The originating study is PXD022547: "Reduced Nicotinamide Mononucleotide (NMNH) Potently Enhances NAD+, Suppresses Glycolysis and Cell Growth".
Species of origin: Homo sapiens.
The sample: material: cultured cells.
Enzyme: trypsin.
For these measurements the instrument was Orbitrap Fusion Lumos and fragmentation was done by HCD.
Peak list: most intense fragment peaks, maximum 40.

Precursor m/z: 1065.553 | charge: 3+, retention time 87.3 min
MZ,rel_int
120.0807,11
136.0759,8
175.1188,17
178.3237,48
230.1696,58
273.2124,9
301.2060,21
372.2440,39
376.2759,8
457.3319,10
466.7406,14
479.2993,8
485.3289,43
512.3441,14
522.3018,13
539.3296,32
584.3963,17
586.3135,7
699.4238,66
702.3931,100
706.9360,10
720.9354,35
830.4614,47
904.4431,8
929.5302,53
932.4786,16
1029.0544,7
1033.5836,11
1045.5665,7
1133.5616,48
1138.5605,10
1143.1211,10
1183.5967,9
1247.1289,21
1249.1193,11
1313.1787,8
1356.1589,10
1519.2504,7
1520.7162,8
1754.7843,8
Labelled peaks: 175.1188 is y1 +R, 539.3296 is y5, 702.3931 is y6 +Y, 904.4431 is y8 +SD, 1138.5605 is y10 +SF, 1754.7843 is y15, 1133.5616 is y18 2+ +PGK(+229.16), 301.2060 is b1 +(+229.16)-A, 372.2440 is b2 +A, 485.3289 is b3 +I, 584.3963 is b4 +V, 699.4238 is b5 +D, 830.4614 is b6 +M, 929.5302 is b7 +V, 720.9354 is b10 2+ +PGK(+229.16), 1029.0544 is b15 2+, 1247.1289 is b19 2+, 522.3018 is y5-NH3, 273.2124 is a1, 457.3319 is a3, 120.0807 is F immonium, 136.0759 is Y immonium, 230.1696 is cleaved tag
Interpretation: (+229.16)-AAIVDMVPGK(+229.16)PMC(+57.02)VESFSDYPPLGR
Confidence in the match: 0.99
Formula: C137[13C]8H230N32[15N]2O40S3 | Calculated monoisotopic mass: 3193.6380 Da | Backbone bonds with an ion: 13 of 24 | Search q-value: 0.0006 | Termini: one end was not made by the enzyme